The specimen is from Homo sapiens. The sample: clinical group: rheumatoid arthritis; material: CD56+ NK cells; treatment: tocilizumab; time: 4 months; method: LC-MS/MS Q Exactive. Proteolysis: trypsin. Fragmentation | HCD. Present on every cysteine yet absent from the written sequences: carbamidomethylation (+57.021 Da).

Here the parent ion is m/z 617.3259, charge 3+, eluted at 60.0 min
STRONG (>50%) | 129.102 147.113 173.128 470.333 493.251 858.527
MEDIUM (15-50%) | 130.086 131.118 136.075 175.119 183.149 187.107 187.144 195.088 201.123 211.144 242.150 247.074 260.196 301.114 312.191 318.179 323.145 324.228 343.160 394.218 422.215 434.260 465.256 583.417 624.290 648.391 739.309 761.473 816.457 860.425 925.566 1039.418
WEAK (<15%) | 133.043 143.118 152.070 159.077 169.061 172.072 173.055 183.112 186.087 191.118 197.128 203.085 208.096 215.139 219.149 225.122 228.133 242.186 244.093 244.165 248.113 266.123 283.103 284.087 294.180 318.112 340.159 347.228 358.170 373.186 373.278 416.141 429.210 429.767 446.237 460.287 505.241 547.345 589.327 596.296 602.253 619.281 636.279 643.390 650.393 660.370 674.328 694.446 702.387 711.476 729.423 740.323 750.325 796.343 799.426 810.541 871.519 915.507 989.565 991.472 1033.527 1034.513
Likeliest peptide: LQGGKDFNMPLTISSLK at M+1, 70%; else LQGGKDFN[Deamidated]MPLTISSLK, 20%
Protein match: PDZ and LIM domain protein 5 (PDLIM5, Q96HC4)
Organism: Homo sapiens
Labelled peaks, assuming the first: 129.102 [y1-H2O] | 858.527 [y8] | 147.113 [y1] | 260.196 [y2] | 648.391 [y6] | 130.086 [y1-NH3] | 242.150 [b2] | 761.473 [y7] | 434.260 [y4] | 312.191 [PLT internal] | 860.425 [b8] | 547.345 [y5] | 358.170 [GGKD internal] | 347.228 [y3] | 429.767 [y8++] | 505.241 [KDFN internal] | 225.122 [b2-NH3] | 294.180 [PLT-H2O internal] | 242.186 [y2-H2O] | 989.565 [y9] | 991.472 [b9]
Likely also present: HGAGVAMDGQDVQLPLLK, charge 3, m/z 616.99; its peaks: 195.088 [b2] | 266.123 [b3] | 323.145 [b4] | 373.278 [y3] | 422.215 [b5] | 470.333 [y4] | 493.251 [b6] | 583.417 [y5] | 624.290 [b7] | 711.476 [y6] | 796.343 [b9] | 810.541 [y7] | 925.566 [y8] | 1039.418 [b11]